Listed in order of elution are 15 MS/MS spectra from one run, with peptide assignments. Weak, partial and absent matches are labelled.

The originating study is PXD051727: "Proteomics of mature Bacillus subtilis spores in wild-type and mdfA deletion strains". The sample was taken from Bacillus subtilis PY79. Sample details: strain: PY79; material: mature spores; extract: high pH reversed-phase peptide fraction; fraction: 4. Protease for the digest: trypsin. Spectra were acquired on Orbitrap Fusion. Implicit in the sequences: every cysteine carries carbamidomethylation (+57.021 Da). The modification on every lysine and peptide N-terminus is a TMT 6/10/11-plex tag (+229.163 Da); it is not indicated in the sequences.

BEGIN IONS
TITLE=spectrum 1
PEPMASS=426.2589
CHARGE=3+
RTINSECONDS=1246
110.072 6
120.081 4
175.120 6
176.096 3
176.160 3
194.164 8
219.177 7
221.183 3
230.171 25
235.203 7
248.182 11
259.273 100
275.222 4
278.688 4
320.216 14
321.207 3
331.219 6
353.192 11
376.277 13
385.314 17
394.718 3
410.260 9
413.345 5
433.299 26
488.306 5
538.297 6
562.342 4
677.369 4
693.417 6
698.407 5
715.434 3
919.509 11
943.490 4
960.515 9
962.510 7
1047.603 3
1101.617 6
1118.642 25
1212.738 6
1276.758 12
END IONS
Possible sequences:
1. TLRDEGK | 90%
PTMs: only the fixed ones; Formula: C49[13C]8H99N13[15N]2O17; Precursor error: -0.3 ppm; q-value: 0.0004; Protein match: General stress protein Ctc (ctc, P14194); Taxon: Bacillus subtilis; Observed mass: 1275.755 Da
Labelled peaks: y2 = 433.299; whole tag = 230.171; y1 = 376.277; b1 = 331.219; b4-NH3 = 698.407; y4 = 677.369; y3 = 562.342; b4 = 715.434

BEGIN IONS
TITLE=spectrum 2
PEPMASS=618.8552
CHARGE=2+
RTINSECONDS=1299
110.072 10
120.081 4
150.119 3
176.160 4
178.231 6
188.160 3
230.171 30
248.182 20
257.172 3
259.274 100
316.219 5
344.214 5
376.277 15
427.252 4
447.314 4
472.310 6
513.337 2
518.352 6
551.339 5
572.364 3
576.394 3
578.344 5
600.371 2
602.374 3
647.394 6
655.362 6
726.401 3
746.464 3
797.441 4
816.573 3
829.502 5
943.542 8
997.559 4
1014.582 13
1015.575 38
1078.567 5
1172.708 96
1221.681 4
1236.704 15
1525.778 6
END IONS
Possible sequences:
1. NM[+15.9949]VEAAK | 90%
PTMs: oxidation on M2; Formula: C47[13C]8H95N11[15N]2O16S; Precursor error: +0.7 ppm; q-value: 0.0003; Protein match: 5-methyltetrahydropteroyltriglutamate--homocysteine methyltransferase (metE, P80877); Taxon: Bacillus subtilis; Observed mass: 1235.696 Da
Labelled peaks: whole tag = 230.171; y1 = 376.277; parent = 1236.704; b4-CH4SO = 655.362; y4 = 647.394; y3 = 518.352; b1 = 344.214; a1 = 316.219; y6-CH4SO = 829.502; y2 = 447.314; b6-CH4SO = 797.441; b2-CH4SO = 427.252; b5-CH4SO = 726.401; y5 = 746.464

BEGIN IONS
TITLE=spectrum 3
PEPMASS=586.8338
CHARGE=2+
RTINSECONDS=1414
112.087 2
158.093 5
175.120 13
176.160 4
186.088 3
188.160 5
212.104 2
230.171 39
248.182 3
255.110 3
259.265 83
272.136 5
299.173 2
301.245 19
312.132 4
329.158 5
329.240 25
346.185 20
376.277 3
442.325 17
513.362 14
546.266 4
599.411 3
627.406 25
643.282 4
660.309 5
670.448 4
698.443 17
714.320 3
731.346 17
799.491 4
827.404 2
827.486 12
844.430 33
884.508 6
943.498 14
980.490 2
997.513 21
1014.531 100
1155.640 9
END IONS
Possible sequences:
1. VIANAEGNR | 99%
PTMs: only the fixed ones; Formula: C46[13C]4H86N15[15N]O16; Precursor error: +1.6 ppm; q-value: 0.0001; Protein match: Chaperone protein DnaK (dnaK, P17820); Taxon: Bacillus subtilis; Observed mass: 1171.653 Da
Labelled peaks: whole tag = 230.171; y8 = 844.430; b4 = 627.406; b1 = 329.240; y3 = 346.185; a1 = 301.245; y7 = 731.346; b2 = 442.325; b5 = 698.443; b3 = 513.362; y1 = 175.120; b6 = 827.486; b7 = 884.508; y3-NH3 = 329.158; y1-NH3 = 158.093; y6 = 660.309; y2-NH3 = 272.136; y6-NH3 = 643.282; a5 = 670.448; y5 = 546.266; a6 = 799.491; a4 = 599.411; y7-NH3 = 714.320; internal AN = 186.088; y8-NH3 = 827.404; internal IAN = 299.173; immonium R-NH3 = 112.087

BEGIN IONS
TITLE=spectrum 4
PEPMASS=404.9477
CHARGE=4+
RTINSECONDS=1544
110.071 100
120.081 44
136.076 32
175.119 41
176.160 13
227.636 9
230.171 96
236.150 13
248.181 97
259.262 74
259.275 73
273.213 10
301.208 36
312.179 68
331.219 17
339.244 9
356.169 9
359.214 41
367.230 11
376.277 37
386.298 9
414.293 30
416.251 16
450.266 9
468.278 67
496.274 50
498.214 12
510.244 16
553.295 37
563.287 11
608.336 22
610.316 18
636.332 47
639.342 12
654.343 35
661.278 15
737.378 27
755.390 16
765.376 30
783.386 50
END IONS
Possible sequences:
1. EHGTEFLM[+15.9949]DHR | 99%
PTMs: oxidation on M8; Formula: C66[13C]4H106N19[15N]O22S; Precursor error: +0.1 ppm; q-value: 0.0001; Protein match: Asparagine--tRNA ligase (asnS, P39772); Taxon: Bacillus subtilis; Observed mass: 1615.762 Da
Labelled peaks: immonium H = 110.071; whole tag = 230.171; y2 = 312.179; a2 = 468.278; b2 = 496.274; b5 = 783.386; b4-H2O = 636.332; immonium F = 120.081; y1 = 175.119; b1 = 359.214; b3 = 553.295; b4 = 654.343; b5-H2O = 765.376; a1 = 331.219; y4-CH4SO = 510.244; a5 = 755.390

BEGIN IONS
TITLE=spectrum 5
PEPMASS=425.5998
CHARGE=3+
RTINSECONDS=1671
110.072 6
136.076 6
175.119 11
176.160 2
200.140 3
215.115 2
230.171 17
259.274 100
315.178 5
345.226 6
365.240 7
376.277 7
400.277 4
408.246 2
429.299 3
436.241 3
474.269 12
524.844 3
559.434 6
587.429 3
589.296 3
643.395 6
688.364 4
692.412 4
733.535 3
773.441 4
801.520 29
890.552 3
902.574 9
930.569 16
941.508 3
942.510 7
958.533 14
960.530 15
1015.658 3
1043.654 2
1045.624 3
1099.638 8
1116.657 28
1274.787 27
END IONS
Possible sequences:
1. KVDELGR | 99%
PTMs: only the fixed ones; Formula: C50[13C]8H101N13[15N]2O16; Precursor error: +1.2 ppm; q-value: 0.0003; Observed mass: 1273.778 Da
Labelled peaks: b3 = 801.520; parent = 1274.787; whole tag = 230.171; b4 = 930.569; y4 = 474.269; y1 = 175.119; a4 = 902.574; y3 = 345.226; a1 = 559.434; y6 = 688.364; a5 = 1015.658; b1 = 587.429; y5 = 589.296; y2-NH3 = 215.115; b5 = 1043.654

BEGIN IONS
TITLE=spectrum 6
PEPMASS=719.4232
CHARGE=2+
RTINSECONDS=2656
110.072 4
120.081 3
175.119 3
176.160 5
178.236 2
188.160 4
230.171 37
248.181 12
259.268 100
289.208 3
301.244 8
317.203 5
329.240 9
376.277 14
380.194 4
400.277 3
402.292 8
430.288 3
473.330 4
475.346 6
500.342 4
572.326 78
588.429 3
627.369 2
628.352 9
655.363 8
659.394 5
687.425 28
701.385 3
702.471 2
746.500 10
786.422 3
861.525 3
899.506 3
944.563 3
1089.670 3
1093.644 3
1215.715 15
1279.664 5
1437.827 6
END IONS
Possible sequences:
1. SIM[+15.9949]DGTIVK | 90%
PTMs: oxidation on M3; Formula: C57[13C]8H114N12[15N]2O19S; Precursor error: +0.3 ppm; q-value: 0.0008; Protein match: Putative efflux system component YhbJ (yhbJ, O31593); Taxon: Bacillus subtilis; Observed mass: 1436.832 Da
Labelled peaks: whole tag = 230.171; parent-CH4SO^2 = 687.425; y1 = 376.277; y5 = 746.500; b4-CH4SO = 628.352; a2 = 402.292; y2 = 475.346; b1 = 317.203; b2 = 430.288; y7-CH4SO = 944.563; b6-CH4SO = 786.422; y6 = 861.525; y3 = 588.429; a1 = 289.208; b7-CH4SO = 899.506

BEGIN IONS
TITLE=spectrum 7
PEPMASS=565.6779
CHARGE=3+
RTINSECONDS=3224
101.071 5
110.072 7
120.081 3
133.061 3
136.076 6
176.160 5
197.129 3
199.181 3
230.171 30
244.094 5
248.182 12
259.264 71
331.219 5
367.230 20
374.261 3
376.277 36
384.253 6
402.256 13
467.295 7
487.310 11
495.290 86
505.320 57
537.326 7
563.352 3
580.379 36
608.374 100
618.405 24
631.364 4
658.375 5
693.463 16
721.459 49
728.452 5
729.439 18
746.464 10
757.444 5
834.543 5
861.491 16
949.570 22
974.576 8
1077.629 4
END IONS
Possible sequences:
1. HQLIIDQIEK | 99%
PTMs: only the fixed ones; Formula: C71[13C]8H133N17[15N]2O21; Precursor error: -0.8 ppm; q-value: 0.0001; Protein match: Uncharacterized HTH-type transcriptional regulator FruR (fruR, O31713); Taxon: Bacillus subtilis; Observed mass: 1694.012 Da
Labelled peaks: b3 = 608.374; b2 = 495.290; y2 = 505.320; b4 = 721.459; y1 = 376.277; a3 = 580.379; whole tag = 230.171; y3 = 618.405; b6 = 949.570; b1 = 367.230; y4-NH3 = 729.439; y5 = 861.491; a4 = 693.463; y2-H2O = 487.310; y4 = 746.464; y6 = 974.576; immonium H = 110.072; a2 = 467.295; y4-H2O = 728.452; b5 = 834.543; internal DQ = 244.094; immonium Q = 101.071; b7 = 1077.629

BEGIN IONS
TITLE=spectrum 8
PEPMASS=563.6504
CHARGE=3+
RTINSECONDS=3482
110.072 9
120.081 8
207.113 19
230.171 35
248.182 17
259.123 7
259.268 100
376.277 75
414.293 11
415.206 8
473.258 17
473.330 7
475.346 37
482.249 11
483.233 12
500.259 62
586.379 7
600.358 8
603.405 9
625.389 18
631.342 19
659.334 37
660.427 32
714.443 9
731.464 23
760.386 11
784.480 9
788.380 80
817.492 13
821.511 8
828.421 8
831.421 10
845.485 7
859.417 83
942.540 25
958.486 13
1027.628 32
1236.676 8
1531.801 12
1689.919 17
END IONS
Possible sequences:
1. ENWEAVAGQVK | 99%
PTMs: only the fixed ones; Formula: C70[13C]8H123N17[15N]2O22; Precursor error: -0.3 ppm; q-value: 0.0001; Protein match: Probable quorum-quenching lactonase YtnP (ytnP, O34760); Taxon: Bacillus subtilis; Observed mass: 1687.929 Da
Labelled peaks: b5 = 859.417; b4 = 788.380; y1 = 376.277; b3 = 659.334; y2 = 475.346; whole tag = 230.171; y4 = 660.427; y5 = 731.464; a3 = 631.342; b2 = 473.258; b6 = 958.486; a4 = 760.386; a5 = 831.421; y5-NH3 = 714.443; y3 = 603.405; y3-NH3 = 586.379

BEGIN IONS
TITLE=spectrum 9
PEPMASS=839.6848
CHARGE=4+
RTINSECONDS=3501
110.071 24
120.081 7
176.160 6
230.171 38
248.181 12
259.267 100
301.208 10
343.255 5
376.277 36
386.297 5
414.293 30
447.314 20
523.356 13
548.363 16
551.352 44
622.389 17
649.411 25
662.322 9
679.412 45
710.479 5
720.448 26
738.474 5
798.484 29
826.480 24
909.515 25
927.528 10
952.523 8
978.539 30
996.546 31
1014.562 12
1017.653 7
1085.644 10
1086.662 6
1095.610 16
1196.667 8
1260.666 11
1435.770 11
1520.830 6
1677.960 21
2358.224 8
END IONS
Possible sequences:
1. AIHAGFTSVM[+15.9949]IDASHHPFEENVATTAK | 99%
PTMs: oxidation on M10; Formula: C143[13C]8H233N37[15N]2O45S; Precursor error: +0.8 ppm; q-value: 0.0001; Protein match: Probable fructose-bisphosphate aldolase (fbaA, P13243); Taxon: Bacillus subtilis; Observed mass: 3354.710 Da
Labelled peaks: b5 = 679.412; b3 = 551.352; whole tag = 230.171; y1 = 376.277; b8-H2O = 996.546; b2 = 414.293; a6 = 798.484; y5 = 720.448; b7-H2O = 909.515; y4 = 649.411; immonium H = 110.071; b6 = 826.480; y2 = 447.314; b4 = 622.389; b9-H2O = 1095.610; y3 = 548.363; a3 = 523.356; b8 = 1014.562; b10 = 1260.666; y11 = 1435.770; b1 = 301.208; b7 = 927.528; b10-CH4SO = 1196.667; immonium F = 120.081; a2 = 386.297

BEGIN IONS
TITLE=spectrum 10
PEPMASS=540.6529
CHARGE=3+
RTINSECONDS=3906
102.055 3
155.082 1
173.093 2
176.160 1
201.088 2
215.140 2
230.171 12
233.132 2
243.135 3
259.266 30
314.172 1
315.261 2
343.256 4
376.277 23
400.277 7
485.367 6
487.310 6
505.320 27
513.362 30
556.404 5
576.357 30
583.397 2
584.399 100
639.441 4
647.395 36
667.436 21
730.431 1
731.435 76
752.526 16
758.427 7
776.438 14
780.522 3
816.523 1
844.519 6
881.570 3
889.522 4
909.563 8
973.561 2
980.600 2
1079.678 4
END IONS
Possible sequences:
1. IGLAM[+15.9949]IEAAEK | 99%
PTMs: oxidation on M5; Formula: C66[13C]8H128N14[15N]2O21S; Precursor error: -0.1 ppm; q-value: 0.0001; Protein match: Cysteine synthase (cysK, P37887); Taxon: Bacillus subtilis; Observed mass: 1618.937 Da
Labelled peaks: b4 = 584.399; b5 = 731.435; y4 = 647.395; b3 = 513.362; y3 = 576.357; y2 = 505.320; y1 = 376.277; b5-CH4SO = 667.436; y5 = 776.438; whole tag = 230.171; b7-CH4SO = 909.563; y5-H2O = 758.427; b2 = 400.277; y2-H2O = 487.310; b6 = 844.519; a3 = 485.367; a4 = 556.404; y6 = 889.522; b1 = 343.256; internal IE = 243.135; b6-CH4SO = 780.522; immonium E = 102.055; b7 = 973.561; a1 = 315.261; b8-CH4SO = 980.600; internal IE-CO = 215.140; internal EA-CO = 173.093; internal EA = 201.088; a6 = 816.523; internal IEA = 314.172

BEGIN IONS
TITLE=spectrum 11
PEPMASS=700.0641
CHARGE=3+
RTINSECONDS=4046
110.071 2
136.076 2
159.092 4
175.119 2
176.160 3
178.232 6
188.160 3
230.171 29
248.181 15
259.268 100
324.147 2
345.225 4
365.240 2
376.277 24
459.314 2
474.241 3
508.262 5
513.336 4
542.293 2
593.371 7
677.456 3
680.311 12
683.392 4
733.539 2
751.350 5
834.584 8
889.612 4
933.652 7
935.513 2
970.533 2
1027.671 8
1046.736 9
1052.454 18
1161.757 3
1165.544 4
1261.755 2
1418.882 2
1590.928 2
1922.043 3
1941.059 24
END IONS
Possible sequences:
1. YDGDAWDIVTKK | 99%
PTMs: only the fixed ones; Formula: C88[13C]12H155N18[15N]3O27; Precursor error: -0.5 ppm; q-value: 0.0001; Protein match: Probable NADH-dependent butanol dehydrogenase 1 (yugJ, O05239); Taxon: Bacillus subtilis; Observed mass: 2097.170 Da
Labelled peaks: whole tag = 230.171; y1 = 376.277; b7 = 1052.454; b4 = 680.311; y5 = 1046.736; y3 = 834.584; y4 = 933.652; b5 = 751.350; b2 = 508.262; immonium W = 159.092; b8 = 1165.544; y6 = 1161.757; immonium Y = 136.076; y8 = 1418.882; y2 = 733.539; y10 = 1590.928; a1 = 365.240

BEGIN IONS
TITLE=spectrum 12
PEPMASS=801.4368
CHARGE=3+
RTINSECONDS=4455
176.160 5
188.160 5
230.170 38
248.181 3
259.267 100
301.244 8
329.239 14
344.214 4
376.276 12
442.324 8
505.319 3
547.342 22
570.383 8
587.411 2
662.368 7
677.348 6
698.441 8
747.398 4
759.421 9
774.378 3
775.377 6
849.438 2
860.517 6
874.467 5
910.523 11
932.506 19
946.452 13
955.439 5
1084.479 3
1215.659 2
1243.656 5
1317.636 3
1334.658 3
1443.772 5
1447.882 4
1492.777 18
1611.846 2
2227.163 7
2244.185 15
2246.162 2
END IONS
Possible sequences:
1. NFADYDEIKETIEK | 90%
PTMs: only the fixed ones; Formula: C100[13C]12H175N20[15N]3O34; Precursor error: -4.1 ppm; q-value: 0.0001; Protein match: Disulfide bond formation protein D (bdbD, O32218); Taxon: Bacillus subtilis; Observed mass: 2401.289 Da
Labelled peaks: whole tag = 230.170; y1 = 376.276; b4 = 677.348; b6 = 955.439; b1 = 344.214; y8 = 1447.882; b7 = 1084.479; y2 = 505.319

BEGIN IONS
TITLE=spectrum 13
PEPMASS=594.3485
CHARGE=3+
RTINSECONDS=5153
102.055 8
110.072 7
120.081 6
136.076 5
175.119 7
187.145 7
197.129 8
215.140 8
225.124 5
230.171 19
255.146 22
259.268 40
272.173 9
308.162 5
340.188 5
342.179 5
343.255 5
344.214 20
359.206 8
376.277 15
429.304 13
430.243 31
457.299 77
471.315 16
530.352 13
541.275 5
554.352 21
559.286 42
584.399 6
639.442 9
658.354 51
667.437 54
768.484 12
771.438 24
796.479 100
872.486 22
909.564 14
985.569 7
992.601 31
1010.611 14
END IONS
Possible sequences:
1. NLPLELTLVEASPR | 99%
PTMs: only the fixed ones; Formula: C77[13C]4H138N19[15N]O24; Precursor error: -3.4 ppm; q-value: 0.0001; Protein match: Coproporphyrinogen III oxidase (cgoX, P32397); Taxon: Bacillus subtilis; Observed mass: 1780.024 Da
Labelled peaks: b5 = 796.479; b2 = 457.299; b4 = 667.437; y6 = 658.354; y5 = 559.286; b7-H2O = 992.601; y4 = 430.243; y7 = 771.438; y2-NH3 = 255.146; y8 = 872.486; b3 = 554.352; b1 = 344.214; whole tag = 230.171; b7 = 1010.611; b6 = 909.564; a2 = 429.304; a5 = 768.484; y2 = 272.173; a4 = 639.442; immonium E = 102.055; y3 = 359.206; internal LT = 215.140; internal LT-H2O = 197.129; internal LT-CO = 187.145; y9 = 985.569; y1 = 175.119; internal PLE = 340.188; y3-NH3 = 342.179; y5-H2O = 541.275

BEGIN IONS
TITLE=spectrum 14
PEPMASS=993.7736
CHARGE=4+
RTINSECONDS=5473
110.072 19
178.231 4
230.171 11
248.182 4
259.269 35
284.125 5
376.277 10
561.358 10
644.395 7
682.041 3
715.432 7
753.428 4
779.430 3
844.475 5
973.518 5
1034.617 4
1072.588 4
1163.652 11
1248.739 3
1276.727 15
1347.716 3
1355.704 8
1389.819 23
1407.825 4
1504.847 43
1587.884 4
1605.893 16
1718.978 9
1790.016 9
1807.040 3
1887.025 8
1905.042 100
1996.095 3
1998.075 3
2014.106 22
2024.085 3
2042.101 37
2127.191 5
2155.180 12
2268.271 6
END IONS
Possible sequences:
1. NEGFKELLNTLADHLLANTPADVEEAM[+15.9949]GQK | 60%
2. something unlisted | 40%
Observed mass: 3971.065 Da
Labelled peaks: b8 = 1389.819; immonium H = 110.072; b7 = 1276.727; b6 = 1163.652; whole tag = 230.171; y3 = 561.358; y1 = 376.277; y11-CH4SO = 1355.704; b13-NH3 = 1887.025; y5-CH4SO = 715.432; y4-CH4SO = 644.395; y7-CH4SO = 973.518; y6-CH4SO = 844.475; internal PAD = 284.125; b10-NH3 = 1587.884; b5 = 1034.617; y8-CH4SO = 1072.588; b14-NH3 = 2024.085; a7 = 1248.739; y5 = 779.430

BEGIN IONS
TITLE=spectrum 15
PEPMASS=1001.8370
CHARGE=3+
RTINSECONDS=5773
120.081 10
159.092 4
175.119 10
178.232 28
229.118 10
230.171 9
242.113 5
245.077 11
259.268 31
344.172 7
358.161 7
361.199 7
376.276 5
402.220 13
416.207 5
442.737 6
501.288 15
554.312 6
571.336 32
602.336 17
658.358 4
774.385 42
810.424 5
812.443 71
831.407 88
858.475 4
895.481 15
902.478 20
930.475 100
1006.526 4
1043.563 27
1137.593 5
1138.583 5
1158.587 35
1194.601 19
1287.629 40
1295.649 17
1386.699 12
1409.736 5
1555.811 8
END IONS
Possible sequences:
1. GDVTGDGIIDEVFLTGNQMPGSPLWR | 90%
PTMs: only the fixed ones; Formula: C130[13C]4H208N33[15N]O42S; Precursor error: -4.0 ppm; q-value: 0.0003; Protein match: Spore coat protein (B4122_1347, A0AAP1E710); Taxon: Bacillus subtilis; Observed mass: 3002.489 Da
Labelled peaks: b7 = 831.407; y7 = 812.443; b6 = 774.385; y4 = 571.336; b4 = 602.336; b3 = 501.288; b2 = 402.220; internal DE = 245.077; y1 = 175.119; internal ID = 229.118; immonium F = 120.081; whole tag = 230.171; y2 = 361.199; y2-NH3 = 344.172; internal IDE = 358.161; y4-NH3 = 554.312; internal PGS = 242.113; immonium W = 159.092